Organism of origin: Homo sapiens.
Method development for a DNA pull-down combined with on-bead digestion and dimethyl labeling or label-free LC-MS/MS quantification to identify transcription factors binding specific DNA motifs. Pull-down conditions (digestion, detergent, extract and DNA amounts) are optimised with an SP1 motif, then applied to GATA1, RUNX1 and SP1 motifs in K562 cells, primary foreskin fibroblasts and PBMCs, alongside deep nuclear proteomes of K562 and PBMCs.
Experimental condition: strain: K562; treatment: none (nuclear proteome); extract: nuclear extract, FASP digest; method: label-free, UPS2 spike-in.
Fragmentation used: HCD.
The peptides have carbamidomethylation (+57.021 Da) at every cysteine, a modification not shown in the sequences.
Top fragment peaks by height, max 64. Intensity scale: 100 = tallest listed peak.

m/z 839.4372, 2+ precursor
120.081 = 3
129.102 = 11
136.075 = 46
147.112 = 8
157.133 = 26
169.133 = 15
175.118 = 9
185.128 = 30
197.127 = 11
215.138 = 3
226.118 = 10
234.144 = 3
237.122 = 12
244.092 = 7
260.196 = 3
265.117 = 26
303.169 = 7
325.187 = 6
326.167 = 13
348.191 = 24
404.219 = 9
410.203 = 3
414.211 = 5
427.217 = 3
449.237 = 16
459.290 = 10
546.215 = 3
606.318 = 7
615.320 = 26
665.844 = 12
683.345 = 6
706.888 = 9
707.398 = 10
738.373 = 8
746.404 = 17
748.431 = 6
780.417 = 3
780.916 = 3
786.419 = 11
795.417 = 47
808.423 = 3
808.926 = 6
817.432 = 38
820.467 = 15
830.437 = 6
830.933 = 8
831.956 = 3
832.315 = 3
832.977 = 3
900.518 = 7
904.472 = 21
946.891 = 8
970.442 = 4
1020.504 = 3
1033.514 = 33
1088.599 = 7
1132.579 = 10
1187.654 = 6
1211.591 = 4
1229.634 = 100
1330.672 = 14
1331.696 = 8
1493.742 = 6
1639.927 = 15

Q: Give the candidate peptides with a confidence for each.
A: AIYTPVESAGTEAQIK, secure

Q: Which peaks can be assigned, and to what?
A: 147.112 -> y_1+, 260.196 -> y_2+, 459.290 -> y_4+, 746.404 -> y_7+, 817.432 -> y_8+, 904.472 -> y_9+, 1033.514 -> y_10+, 1132.579 -> y_11+, 1229.634 -> y_12+, 615.320 -> y_12++, 1330.672 -> y_13+, 665.844 -> y_13++, 1493.742 -> y_14+, 185.128 -> b_2+, 348.191 -> b_3+, 449.237 -> b_4+, 129.102 -> y_1-H2O+, 606.318 -> y_12-H2O++, 738.373 -> y_14-H2O++, 157.133 -> a_2+, 830.437 -> precursor-H2O++, 169.133 -> internal-PV-CO, 197.127 -> internal-PV, 237.122 -> internal-YT-CO, 265.117 -> internal-YT, 326.167 -> internal-PVE, 427.217 -> internal-TPVE, 136.075 -> imm(Y), 830.933 -> precursor-H2O++ M+1

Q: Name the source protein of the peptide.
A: Symplekin (SYMPK, Q92797), residues 432 to 447.

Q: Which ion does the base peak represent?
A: You are looking at y_12+ at m/z 1229.634, which corresponds to the last 12 residues (PVESAGTEAQIK), charge 1+.

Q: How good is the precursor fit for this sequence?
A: Theory gives m/z 839.4383; the error is then -1.4 ppm.

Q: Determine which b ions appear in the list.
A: b2, b3 and b4.